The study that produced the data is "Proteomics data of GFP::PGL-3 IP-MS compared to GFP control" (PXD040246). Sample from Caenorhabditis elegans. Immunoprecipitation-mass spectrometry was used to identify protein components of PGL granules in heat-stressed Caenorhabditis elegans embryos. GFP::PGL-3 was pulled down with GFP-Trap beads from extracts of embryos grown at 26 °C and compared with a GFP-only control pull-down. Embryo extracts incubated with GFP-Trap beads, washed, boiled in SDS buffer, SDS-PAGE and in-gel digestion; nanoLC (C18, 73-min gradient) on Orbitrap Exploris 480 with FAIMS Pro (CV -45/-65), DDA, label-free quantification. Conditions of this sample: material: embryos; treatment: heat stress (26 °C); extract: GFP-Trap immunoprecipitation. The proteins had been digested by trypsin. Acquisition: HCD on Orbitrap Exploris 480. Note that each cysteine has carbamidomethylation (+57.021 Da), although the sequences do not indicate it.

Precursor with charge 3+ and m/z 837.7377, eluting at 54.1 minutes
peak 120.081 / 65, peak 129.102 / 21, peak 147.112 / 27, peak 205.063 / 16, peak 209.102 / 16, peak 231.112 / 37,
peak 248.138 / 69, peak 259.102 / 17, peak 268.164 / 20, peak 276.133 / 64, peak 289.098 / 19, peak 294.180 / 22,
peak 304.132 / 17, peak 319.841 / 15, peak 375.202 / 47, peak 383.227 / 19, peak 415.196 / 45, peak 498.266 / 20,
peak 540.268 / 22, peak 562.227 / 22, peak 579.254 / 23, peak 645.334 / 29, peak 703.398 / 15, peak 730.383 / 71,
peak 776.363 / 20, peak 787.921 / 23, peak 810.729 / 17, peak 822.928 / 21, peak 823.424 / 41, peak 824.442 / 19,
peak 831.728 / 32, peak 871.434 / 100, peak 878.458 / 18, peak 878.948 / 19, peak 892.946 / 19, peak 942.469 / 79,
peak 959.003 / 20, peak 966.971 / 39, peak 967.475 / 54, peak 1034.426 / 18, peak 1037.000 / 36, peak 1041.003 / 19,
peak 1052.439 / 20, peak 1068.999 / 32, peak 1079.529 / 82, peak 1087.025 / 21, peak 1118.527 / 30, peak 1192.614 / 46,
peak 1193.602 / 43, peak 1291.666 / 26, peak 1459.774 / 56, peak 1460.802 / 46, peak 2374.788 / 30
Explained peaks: 120.081 is Imm-F | 129.102 is y1-H2O | 147.112 is y1 | 205.063 is internal GM[Oxidation] | 209.102 is internal HA | 248.138 is a2 | 268.164 is internal PAV | 276.133 is b2 | 289.098 is internal CQ | 294.180 is y2 | 304.132 is internal VGM[Oxidation] | 375.202 is b3 | 415.196 is b4-NH3 | 498.266 is y4 | 540.268 is y9^2 | 562.227 is b5-NH3 | 579.254 is b5 | 645.334 is y5 | 730.383 is y13^2 | 776.363 is b14-H2O^2 | 822.928 is y15^2 | 823.424 is y15^2 13C | 831.728 is prec-H2O^3 | 871.434 is y7 | 878.458 is y16-NH3^2 | 942.469 is y8 | 966.971 is y17^2 | 967.475 is y17^2 13C | 1034.426 is b9-H2O | 1037.000 is y19-CH4SO^2 | 1052.439 is b9 | 1068.999 is y19^2 | 1079.529 is y9 | 1118.527 is y20^2 | 1192.614 is y10 | 1291.666 is y11 | 1459.774 is y13
Peptide call: QFVGM[Oxidation]CQANPAVLHAPEFGFFK (99%)
Modifications: oxidation on M5; Matched intensity: 79%; Protein: STI1 domain-containing protein (hip-1, G5EE04); Order not fixed by the main ion series: Q1-F2, G4-M5, C6-Q7, A8-N9, P10-A11, P16-E17, G19-F20